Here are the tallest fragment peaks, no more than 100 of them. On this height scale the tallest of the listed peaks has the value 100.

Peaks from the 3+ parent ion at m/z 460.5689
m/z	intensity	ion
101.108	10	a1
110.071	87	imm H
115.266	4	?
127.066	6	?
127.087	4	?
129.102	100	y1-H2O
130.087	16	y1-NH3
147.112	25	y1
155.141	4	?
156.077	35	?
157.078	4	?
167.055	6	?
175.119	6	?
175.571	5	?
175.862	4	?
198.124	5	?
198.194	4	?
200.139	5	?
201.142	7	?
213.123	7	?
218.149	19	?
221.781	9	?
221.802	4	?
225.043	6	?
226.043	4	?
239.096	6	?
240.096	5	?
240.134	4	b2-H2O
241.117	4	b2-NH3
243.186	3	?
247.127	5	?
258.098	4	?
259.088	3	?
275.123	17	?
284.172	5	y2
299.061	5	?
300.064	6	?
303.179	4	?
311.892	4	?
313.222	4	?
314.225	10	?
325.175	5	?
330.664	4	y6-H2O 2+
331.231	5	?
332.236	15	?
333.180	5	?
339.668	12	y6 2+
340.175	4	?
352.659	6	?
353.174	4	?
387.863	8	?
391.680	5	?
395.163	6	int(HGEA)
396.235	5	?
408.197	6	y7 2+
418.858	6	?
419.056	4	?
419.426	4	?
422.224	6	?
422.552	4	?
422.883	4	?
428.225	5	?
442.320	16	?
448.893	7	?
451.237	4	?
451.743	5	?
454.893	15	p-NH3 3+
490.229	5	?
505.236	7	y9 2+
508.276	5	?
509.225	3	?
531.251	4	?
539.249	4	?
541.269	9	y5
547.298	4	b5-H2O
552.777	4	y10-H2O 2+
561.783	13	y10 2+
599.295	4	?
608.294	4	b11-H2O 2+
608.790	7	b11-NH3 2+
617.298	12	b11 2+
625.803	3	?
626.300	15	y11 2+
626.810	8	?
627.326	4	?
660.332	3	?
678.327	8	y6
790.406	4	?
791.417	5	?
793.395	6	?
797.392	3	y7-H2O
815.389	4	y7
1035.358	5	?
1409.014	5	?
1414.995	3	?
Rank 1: KELGHHHGEAHK
Match probability: 0.99
Modified residues: none | Mass error: -0.4 ppm | Explained intensity: 48% | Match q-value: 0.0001 | Protein: Ribonucleoprotein PTB-binding 2 (RAVER2, Q9HCJ3) | Location: 459-470 | Neutral mass: 1378.685 Da | Residues the ladder does not order: G4-H5, G8-A10

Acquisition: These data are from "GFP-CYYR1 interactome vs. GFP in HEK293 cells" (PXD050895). The analysed material came from Homo sapiens. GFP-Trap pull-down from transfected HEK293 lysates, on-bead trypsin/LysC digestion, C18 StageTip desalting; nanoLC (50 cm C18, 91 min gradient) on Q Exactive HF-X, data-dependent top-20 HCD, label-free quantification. The sample: strain: HEK293; material: cell lysate; extract: GFP-Trap affinity pull-down. The protease here was trypsin. MS2 spectra: HCD, acquired on Q Exactive HF-X.